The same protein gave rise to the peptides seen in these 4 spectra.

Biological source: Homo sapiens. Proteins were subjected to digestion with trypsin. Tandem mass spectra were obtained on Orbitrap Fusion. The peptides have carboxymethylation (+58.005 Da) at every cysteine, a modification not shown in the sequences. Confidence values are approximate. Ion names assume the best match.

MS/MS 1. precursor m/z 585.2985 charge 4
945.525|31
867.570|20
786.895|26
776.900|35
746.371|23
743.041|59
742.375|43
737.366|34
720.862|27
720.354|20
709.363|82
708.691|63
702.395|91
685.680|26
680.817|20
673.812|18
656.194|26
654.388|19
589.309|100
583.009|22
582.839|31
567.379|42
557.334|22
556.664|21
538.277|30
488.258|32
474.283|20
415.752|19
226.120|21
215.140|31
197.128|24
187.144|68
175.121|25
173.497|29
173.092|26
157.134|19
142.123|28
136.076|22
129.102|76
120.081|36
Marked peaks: y1 +R = 175.121, y4 +AQN = 488.258, y5 +T = 589.309, y6 +L = 702.395, y7++ +K = 415.752, y8 +D = 945.525, y12++ = 720.354, y13++ +L = 776.900, y18+++ = 708.691, y19+++ +T = 742.375, b2 +LT = 215.140, b2-H2O = 197.128, a2 = 187.144, internal TA = 173.092, Imm-F = 120.081, y12++ iso1 = 720.862
Candidate: LTAENEKLCSFVDKLTAQNR (firm)

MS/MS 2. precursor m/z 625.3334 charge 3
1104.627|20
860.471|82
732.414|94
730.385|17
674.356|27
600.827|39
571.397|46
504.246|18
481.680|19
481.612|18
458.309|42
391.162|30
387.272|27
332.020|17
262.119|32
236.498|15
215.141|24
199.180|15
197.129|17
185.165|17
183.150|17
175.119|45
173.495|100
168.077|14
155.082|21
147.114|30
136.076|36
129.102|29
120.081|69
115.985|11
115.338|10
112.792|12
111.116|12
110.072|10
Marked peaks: y1 +R = 175.119, y3 +VL = 387.272, y4 +A = 458.309, y5 +L = 571.397, y6 +C = 732.414, y7 +Q = 860.471, y11++ = 600.827, b2 +FN = 262.119, b3 +E = 391.162, b4 +I = 504.246, b6 +VA = 674.356, internal PG = 155.082, Imm-F = 120.081
Candidate: FNEIVAPGSVQCLAVLR (firm)

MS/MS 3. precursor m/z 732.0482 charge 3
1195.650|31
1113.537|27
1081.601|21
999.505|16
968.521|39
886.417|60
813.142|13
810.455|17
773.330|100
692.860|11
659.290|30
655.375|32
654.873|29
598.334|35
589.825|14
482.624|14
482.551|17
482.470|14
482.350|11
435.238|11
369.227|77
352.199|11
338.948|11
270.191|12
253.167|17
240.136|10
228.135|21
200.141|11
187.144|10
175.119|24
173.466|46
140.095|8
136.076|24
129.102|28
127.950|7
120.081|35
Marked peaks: y1 +R = 175.119, y3 +PP = 369.227, y5 +CE = 659.290, y6 +N = 773.330, y7 +L = 886.417, y8 +L = 999.505, y9 +N = 1113.537, y12++ +GTL = 692.860, b2 +IR = 270.191, b7 = 810.455, b9 +GT = 968.521, b10 +L = 1081.601, b11 +N = 1195.650, b11++ = 598.334, b12++ +L = 654.873, y3-NH3 = 352.199, b2-NH3 = 253.167, b11-NH3++ = 589.825, internal LN-CO = 200.141, internal LN = 228.135, b12++ iso1 = 655.375
Candidate: IRPLNSEGTLNLLNCEPPR (firm)

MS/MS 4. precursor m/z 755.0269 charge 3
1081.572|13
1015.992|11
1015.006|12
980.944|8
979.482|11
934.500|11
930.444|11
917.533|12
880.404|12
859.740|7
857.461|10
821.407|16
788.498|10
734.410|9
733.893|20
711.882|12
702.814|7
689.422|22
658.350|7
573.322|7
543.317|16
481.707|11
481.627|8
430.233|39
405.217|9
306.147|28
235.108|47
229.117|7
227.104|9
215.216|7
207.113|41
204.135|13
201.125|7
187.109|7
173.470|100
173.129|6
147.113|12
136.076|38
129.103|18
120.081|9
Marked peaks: y1 +K = 147.113, y2 +G = 204.135, y4 +PE = 430.233, y5 +L = 543.317, y6 +D = 658.350, y7 +Y = 821.407, y8 +L = 934.500, y9 +F = 1081.572, y14++ = 880.404, y16++ +VV = 979.482, y17++ +A = 1015.006, b2 +AY = 235.108, b3 +A = 306.147, b4 +V = 405.217, y1-H2O = 129.103, y2-NH3 = 187.109, a2 = 207.113, internal PE = 227.104, Imm-F = 120.081, Imm-Y = 136.076
Candidate: AYAVVCDCKLFLYDLPEGK (firm)

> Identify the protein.
Serine/threonine-protein kinase MRCK beta (CDC42BPB, Q9Y5S2).